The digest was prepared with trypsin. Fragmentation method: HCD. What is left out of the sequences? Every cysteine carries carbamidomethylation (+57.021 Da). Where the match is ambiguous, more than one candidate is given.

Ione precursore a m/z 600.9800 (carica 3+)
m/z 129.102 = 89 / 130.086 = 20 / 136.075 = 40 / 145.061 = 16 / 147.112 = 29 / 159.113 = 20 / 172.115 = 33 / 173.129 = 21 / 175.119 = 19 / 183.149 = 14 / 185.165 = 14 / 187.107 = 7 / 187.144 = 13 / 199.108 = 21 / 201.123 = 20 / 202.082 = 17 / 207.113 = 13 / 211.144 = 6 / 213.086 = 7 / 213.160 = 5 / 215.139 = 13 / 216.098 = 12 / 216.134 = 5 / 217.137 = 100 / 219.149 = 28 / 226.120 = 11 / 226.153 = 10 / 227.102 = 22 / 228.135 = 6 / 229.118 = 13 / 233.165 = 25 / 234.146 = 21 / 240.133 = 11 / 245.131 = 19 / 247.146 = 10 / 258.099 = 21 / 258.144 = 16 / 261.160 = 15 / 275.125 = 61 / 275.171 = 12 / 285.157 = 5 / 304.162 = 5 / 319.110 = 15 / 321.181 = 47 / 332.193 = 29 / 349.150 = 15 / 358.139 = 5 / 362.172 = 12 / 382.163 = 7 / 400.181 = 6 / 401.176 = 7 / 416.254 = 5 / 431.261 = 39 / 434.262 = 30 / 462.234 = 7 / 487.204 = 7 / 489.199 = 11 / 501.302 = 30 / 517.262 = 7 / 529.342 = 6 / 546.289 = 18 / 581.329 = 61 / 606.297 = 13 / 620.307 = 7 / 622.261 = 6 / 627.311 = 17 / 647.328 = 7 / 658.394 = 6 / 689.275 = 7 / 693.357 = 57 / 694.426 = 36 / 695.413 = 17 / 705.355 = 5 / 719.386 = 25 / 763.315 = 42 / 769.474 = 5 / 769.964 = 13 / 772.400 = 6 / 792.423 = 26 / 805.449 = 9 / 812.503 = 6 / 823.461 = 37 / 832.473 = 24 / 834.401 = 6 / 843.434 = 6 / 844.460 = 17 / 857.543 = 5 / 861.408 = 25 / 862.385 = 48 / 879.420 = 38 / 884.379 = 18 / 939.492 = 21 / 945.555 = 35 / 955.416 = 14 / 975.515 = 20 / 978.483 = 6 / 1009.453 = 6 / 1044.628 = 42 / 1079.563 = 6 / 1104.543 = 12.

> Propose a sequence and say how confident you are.
SGGFIKDSSVELFLSSK (90%)

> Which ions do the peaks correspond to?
{"y1-H2O": 129.102, "y1-NH3": 130.086, "b2": 145.061, "y1": 147.112, "b3": 202.082, "y2-H2O": 216.134, "y2": 234.146, "y3": 321.181, "b4": 349.150, "y4-H2O": 416.254, "y4": 434.262, "b5": 462.234, "y5": 581.329, "b7": 705.355, "y7-H2O": 805.449, "y7": 823.461, "b9-H2O": 861.408, "b9-NH3": 862.385, "b9": 879.420, "b10": 978.483, "y10-NH3": 1079.563}

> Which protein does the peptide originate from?
RNA-binding protein 12B (RBM12B, Q8IXT5), residues 60 to 76.